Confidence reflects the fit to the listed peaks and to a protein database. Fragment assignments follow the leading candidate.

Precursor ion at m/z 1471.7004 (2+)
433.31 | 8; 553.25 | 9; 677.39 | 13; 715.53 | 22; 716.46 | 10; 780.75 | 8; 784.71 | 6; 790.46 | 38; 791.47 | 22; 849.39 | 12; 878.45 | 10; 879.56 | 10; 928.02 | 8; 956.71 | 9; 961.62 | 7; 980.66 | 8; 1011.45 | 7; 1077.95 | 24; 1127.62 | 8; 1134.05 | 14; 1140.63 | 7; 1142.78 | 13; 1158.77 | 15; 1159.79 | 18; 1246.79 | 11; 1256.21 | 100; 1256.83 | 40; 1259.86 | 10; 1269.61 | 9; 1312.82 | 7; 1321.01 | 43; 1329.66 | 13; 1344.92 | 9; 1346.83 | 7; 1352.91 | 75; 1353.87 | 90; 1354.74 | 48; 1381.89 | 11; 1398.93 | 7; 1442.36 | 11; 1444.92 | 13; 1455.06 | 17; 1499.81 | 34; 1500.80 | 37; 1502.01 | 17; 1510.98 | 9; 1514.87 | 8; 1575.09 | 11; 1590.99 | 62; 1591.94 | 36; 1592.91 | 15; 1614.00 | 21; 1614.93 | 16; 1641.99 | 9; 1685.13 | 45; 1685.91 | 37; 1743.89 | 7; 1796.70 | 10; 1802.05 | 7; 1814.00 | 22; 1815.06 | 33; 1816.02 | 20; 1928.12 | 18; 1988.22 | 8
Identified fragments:
| m/z | ion |
|---|---|
| 433.31 | b3 |
| 677.39 | b5 |
| 715.53 | y5 |
| 716.46 | y5+i |
| 790.46 | b6 |
| 791.47 | b6+i |
| 878.45 | y6 |
| 961.62 | y7-H2O |
| 1246.79 | y20-H2O^2 |
| 1312.82 | b11-NH3 |
| 1329.66 | b11 |
| 1352.91 | y10 |
| 1499.81 | y11 |
| 1500.80 | y11+i |
| 1590.99 | b13 |
| 1591.94 | b13+i |
| 1614.00 | y12 |
| 1614.93 | y12+i |
| 1685.13 | y13 |
| 1814.00 | y14 |
Shortlist:
  [+57.0215]-FVEPFLPELEANFPEFTYYYVDR (0.40)

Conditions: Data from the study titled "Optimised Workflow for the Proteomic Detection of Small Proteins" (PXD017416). Sample source (organism): Bacillus subtilis subsp. subtilis str. 168. Proteins were digested with trypsin. For these spectra the fragmentation method was CID. The fragment scans are low resolution (about ±0.5 m/z).